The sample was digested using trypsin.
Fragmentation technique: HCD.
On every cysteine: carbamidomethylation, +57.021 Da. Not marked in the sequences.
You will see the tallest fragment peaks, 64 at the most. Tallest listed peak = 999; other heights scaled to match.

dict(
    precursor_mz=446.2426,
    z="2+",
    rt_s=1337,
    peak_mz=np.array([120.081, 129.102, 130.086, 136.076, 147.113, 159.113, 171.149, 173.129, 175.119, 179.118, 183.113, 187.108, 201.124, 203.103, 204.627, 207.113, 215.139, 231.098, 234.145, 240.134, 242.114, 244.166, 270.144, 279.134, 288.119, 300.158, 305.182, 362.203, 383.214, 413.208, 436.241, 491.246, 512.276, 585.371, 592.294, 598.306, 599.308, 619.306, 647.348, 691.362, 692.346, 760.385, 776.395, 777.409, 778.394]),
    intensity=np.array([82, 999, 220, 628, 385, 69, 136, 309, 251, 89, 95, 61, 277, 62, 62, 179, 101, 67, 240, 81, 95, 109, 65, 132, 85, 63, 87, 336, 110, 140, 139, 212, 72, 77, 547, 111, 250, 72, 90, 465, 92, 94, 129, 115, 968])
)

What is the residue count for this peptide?
Its length is 9 residues.

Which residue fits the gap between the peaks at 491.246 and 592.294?
The interval measures 101.048 and matches threonine (T), residue mass 101.048.

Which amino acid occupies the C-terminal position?
Lysine, K.

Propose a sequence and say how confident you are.
ISVTQ(+0.98)GASK (confident)

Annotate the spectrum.
ion	m/z
y1-H2O	129.102
y8	778.394
y6	592.294
y7	691.362
y1	147.113
y4	362.203
a2	173.129
b2	201.124
y2	234.145
y1-NH3	130.086
y5	491.246
b2-H2O	183.113
y8-H2O	760.385
y3	305.182
internal TQ(+0.98)G	288.119
b5-H2O	512.276
internal SV-CO	159.113
internal TQ(+0.98)	231.098
internal TQ(+0.98)-CO	203.103
internal SV	187.108

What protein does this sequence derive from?
IgGFc-binding protein (FCGBP, Q9Y6R7), residues 1772 to 1780.

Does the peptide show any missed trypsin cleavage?
The peptide contains none.